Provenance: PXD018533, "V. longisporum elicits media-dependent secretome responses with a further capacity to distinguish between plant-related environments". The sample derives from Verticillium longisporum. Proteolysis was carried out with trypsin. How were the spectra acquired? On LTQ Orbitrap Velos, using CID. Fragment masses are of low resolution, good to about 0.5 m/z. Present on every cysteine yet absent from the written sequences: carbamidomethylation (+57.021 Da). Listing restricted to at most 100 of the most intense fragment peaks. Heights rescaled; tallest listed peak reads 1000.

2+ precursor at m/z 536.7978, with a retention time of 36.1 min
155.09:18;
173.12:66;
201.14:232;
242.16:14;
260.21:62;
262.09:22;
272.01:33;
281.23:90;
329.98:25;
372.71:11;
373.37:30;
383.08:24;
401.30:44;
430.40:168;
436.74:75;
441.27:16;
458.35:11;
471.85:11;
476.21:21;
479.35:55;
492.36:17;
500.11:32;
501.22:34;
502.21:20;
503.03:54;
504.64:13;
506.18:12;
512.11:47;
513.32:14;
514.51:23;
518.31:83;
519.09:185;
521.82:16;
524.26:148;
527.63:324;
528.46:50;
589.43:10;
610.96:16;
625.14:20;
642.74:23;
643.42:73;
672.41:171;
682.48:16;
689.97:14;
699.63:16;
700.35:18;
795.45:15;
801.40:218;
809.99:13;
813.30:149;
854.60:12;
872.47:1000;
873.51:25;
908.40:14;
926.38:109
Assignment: AEAEELGILK [99%]
Calculated monoisotopic mass: 1071.5812 Da
Error: -0.1 ppm
Matched intensity: 70%
Cleavages seen: 8 of 9
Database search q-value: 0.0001
Precursor neutral mass: 1071.581 Da
Order taken from the database: E5-L6
Fragment annotation: a2 = 173.12; b2 = 201.14; y2 = 260.21; b3 = 272.01; y3 = 373.37; b4-H2O = 383.08; y4 = 430.40; y8 2+ = 436.74; y9 2+ = 501.22; b5-H2O = 512.11; parent-H2O 2+ = 527.63; b6 = 643.42; y6 = 672.41; y7 = 801.40; b8 = 813.30; y8 = 872.47; y8 iso1 = 873.51; b9 = 926.38